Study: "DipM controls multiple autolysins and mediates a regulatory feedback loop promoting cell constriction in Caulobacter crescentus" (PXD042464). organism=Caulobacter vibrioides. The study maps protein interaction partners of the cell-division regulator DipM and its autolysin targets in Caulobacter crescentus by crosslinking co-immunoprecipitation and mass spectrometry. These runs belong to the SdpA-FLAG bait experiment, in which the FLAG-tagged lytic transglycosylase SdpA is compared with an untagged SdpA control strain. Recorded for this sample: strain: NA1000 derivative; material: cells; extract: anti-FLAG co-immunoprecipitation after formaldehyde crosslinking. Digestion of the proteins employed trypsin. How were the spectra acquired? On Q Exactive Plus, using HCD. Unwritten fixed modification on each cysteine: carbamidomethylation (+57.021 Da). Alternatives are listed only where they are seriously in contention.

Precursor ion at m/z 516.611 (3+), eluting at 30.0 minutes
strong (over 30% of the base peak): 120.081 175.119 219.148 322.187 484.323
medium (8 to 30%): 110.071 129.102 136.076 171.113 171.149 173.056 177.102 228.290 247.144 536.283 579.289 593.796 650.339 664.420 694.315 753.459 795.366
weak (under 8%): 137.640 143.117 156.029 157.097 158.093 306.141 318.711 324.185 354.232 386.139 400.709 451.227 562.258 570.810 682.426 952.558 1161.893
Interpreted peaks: 175.119 y1 +R; 322.187 y2 +F; 451.227 y3 +E; 579.289 y4 +Q; 694.315 y5 +D; 795.366 y6 +T; 484.323 b4; 682.426 b6 +PT; 753.459 b7 +A; 158.093 y1-NH3; 562.258 y4-NH3; 664.420 b6-H2O; 120.081 Imm-F
What it could be:
1) LRLTPTATDQEFR	99%
Modified residues: none; Matched intensity: 50%; Bonds covered: 8 of 12; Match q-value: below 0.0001; Protein match: Polar localization protein TipN (tipN, A0A0H3C899); Position in protein: 711-723; Protein's organism: Caulobacter vibrioides; Measured neutral mass: 1546.811 Da; Residues whose order the peaks leave open: L1-T4, P5-T6